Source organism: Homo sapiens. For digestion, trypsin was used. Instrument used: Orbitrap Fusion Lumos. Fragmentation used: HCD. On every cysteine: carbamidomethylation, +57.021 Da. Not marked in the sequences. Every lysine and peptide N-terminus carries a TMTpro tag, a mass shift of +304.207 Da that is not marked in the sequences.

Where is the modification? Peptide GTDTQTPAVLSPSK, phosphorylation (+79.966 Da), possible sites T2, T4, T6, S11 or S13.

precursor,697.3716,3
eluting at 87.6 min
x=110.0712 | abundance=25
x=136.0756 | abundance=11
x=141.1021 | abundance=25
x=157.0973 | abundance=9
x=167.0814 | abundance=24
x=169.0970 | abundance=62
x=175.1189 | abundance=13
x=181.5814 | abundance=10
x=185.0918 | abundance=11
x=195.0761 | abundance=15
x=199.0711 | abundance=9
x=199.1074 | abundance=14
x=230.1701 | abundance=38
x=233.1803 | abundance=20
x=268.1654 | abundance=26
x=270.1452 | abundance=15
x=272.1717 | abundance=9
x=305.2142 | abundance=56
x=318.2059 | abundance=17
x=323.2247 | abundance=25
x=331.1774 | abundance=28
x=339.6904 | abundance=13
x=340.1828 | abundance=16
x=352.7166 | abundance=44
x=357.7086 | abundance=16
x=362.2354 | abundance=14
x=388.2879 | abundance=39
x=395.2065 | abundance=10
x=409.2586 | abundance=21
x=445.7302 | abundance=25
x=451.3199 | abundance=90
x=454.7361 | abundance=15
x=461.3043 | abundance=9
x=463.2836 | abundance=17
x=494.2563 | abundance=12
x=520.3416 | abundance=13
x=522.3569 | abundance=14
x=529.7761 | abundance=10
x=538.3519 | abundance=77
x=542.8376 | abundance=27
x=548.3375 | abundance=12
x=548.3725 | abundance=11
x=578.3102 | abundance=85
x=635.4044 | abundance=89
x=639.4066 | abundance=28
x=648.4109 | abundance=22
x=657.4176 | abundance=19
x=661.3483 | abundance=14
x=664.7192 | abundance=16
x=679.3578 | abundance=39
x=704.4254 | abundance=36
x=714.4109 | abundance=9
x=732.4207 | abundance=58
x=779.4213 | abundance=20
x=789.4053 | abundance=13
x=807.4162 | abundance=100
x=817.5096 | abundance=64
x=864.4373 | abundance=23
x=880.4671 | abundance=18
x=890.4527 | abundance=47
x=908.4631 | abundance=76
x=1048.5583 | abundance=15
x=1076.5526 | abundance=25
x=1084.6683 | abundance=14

Assigned site S11: GTDTQTPAVLS(ph)PSK. It is S11, and not S13, that fits y3++ at 318.2059, y2 at 538.3519 and y3 at 635.4044. With the modification on S11 there is a fit to b6 at 908.4631 and b8 at 1076.5526; with it on T6 there is not. Looking at b4 at 679.3578, b5 at 807.4162 and b6 at 908.4631, the match is with S11, not with T4.

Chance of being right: 99%
Fragment matches:
451.3199  y1
538.3519  y2
635.4044  y3
318.2059  y3++
362.2354  b1
463.2836  b2
578.3102  b3
679.3578  b4
807.4162  b5
908.4631  b6
1076.5526  b8
520.3416  y2-H2O
704.4254  y4-H3PO4
352.7166  y4-H3PO4++
817.5096  y5-H3PO4
409.2586  y5-H3PO4++
1084.6683  y8-H3PO4
542.8376  y8-H3PO4++
661.3483  b4-H2O
789.4053  b5-H2O
890.4527  b6-H2O
779.4213  a5
880.4671  a6
1048.5583  a8
664.7192  prec-H3PO4+++
141.1021  int PA-CO
157.0973  int PS-CO
167.0814  int PS-H2O
169.0970  int PA
185.0918  int PS
199.1074  int TP
268.1654  int PAV
270.1452  int TPA
305.2142  intact tag